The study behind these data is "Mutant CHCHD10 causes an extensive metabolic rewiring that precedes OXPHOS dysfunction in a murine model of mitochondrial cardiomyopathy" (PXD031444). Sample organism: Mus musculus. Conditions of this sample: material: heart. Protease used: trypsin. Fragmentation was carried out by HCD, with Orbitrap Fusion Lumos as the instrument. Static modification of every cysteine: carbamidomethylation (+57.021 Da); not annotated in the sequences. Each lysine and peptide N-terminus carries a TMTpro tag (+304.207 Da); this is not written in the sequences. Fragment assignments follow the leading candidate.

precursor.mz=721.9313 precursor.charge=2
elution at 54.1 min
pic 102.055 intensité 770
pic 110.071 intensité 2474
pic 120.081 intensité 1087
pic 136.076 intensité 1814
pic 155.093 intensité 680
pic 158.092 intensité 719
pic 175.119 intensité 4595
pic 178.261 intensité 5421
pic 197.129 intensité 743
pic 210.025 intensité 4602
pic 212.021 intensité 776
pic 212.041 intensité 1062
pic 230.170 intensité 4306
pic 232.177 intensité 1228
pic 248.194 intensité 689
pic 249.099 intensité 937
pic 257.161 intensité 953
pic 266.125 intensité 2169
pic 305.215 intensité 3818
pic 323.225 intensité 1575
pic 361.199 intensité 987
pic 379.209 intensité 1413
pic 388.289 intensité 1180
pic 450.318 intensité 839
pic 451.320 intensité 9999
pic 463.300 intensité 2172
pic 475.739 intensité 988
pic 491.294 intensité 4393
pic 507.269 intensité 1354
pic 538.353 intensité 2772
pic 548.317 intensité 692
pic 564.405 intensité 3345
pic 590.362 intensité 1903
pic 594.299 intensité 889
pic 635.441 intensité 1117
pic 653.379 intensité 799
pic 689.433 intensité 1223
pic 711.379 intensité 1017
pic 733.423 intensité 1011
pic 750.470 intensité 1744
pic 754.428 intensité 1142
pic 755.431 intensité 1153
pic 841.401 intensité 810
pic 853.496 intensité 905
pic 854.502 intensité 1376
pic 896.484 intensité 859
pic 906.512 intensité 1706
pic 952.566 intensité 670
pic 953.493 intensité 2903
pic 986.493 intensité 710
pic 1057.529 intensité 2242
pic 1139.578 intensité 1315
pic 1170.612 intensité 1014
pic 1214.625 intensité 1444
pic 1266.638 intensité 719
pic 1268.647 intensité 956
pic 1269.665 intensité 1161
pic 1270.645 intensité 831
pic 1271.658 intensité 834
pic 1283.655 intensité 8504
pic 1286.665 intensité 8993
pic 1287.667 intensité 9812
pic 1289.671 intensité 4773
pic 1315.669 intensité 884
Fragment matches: 451.320 y1, 538.353 y2, 653.379 y3, 754.428 y4, 853.496 y5, 952.566 y6, 491.294 b1, 590.362 b2, 689.433 b3, 463.300 a1, 305.215 whole tag
Best candidate: WVVTDSK - 0.99
PTMs: only the fixed ones
Molecular formula: C54[13C]14H109N11[15N]4O18
Error: +3.8 ppm
Intensity explained: 22%
Bond coverage: 6 of 6
Protein match: Disco-interacting protein 2 homolog B (Dip2b, Q3UH60)
Location: 485-491
Taxon: Mus musculus
Precursor neutral mass: 1441.848 Da
Probably co-isolated: WGYSSTAIVR, 2+, precursor 722.40. Ions: 175.119 y1, 548.317 b2, 711.379 b3, 733.423 y7, 896.484 y8, 986.493 b6, 1057.529 b7, 1170.612 b8